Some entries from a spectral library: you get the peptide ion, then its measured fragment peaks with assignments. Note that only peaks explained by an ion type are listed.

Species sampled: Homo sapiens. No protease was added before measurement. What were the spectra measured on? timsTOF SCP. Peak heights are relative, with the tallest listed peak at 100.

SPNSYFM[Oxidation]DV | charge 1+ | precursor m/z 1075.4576
BEGIN PEAKS
696.3040	100 b6
549.2330	92 b5
531.2240	89 b5-H2O
521.2400	86 a5
368.1580	62 b4-H2O
678.2950	51 b6-H2O
1011.4550	46 precursor-CH4SO
958.3650	44 b8
527.2210	38 y4
1057.4290	37 precursor-H2O
894.3660	33 b8-CH4SO
843.3480	28 b7
690.2750	27 y5
713.3140	24 y6-CH4SO
386.1750	22 b4
380.1540	20 y3
545.2090	17 int(SYFM[Oxidation])
573.2040	17 int(YFM[Oxidation]D)
759.3050	15 y6-H2O
777.3150	14 y6
988.4200	13 y8
826.3310	12 b7-NH3
679.2760	10 b6-NH3
410.1440	10 int(FM[Oxidation]D)
609.2710	6 int(PNSYF)
END PEAKS
Confidence: 99%